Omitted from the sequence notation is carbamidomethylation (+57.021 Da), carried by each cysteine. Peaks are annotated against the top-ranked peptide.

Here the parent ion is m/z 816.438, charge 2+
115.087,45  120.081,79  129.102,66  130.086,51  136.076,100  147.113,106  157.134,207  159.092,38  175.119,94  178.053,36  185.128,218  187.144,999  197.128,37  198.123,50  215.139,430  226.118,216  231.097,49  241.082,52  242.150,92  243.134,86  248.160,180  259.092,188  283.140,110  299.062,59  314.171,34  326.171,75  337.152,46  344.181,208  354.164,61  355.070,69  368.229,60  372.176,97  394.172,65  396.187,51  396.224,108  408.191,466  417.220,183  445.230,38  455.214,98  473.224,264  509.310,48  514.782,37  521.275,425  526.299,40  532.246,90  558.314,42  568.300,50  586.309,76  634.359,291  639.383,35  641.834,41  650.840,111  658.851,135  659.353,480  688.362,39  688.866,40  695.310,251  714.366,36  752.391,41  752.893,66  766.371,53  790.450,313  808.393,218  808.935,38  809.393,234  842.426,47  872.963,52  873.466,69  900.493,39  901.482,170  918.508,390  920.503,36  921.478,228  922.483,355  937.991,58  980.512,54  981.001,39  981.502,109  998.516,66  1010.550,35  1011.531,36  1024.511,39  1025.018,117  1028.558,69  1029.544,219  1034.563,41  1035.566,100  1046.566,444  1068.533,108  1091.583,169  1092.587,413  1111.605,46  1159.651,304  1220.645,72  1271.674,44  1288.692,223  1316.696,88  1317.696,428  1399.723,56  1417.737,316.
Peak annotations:
y1	147.113
y2	248.160
y3	408.191
y4	521.275
y5	634.359
y6	790.450
y7	918.508
y8	1046.566
y9	1159.651
y10	1288.692
y11	1417.737
b2	215.139
b3	344.181
b4	473.224
b5	586.309
b6	714.366
b7	842.426
b8	998.516
b9	1111.605
y1-H2O	129.102
y1-NH3	130.086
y7-H2O	900.493
y7-NH3	901.482
y8-H2O	1028.558
y8-NH3	1029.544
y8-H2O^2+	514.782
y10-NH3	1271.674
y11-H2O	1399.723
b2-H2O	197.128
b3-H2O	326.171
b4-H2O	455.214
b5-H2O	568.300
b8-H2O	980.512
a2	187.144
a4	445.230
a5	558.314
internal-EE-CO	231.097
internal-EE-H2O	241.082
internal-LQ	242.150
internal-IE	243.134
internal-EE	259.092
internal-IEE-H2O	354.164
internal-IEE	372.176
internal-LQQK(+27.99)	526.299
Likeliest peptide: TIEELQQK(+27.99)ILCTK (fairly confident)
Modifications: formylation on K8
Calculated mass: 1630.8600 Da
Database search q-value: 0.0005
Precursor neutral mass: 1630.861 Da

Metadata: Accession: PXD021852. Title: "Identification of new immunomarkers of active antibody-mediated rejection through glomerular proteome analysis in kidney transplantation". The sample material stems from Homo sapiens. Sample details: material: laser-microdissected glomeruli from FFPE kidney allograft biopsy. The protease here was trypsin. These spectra were measured on Orbitrap Fusion Lumos.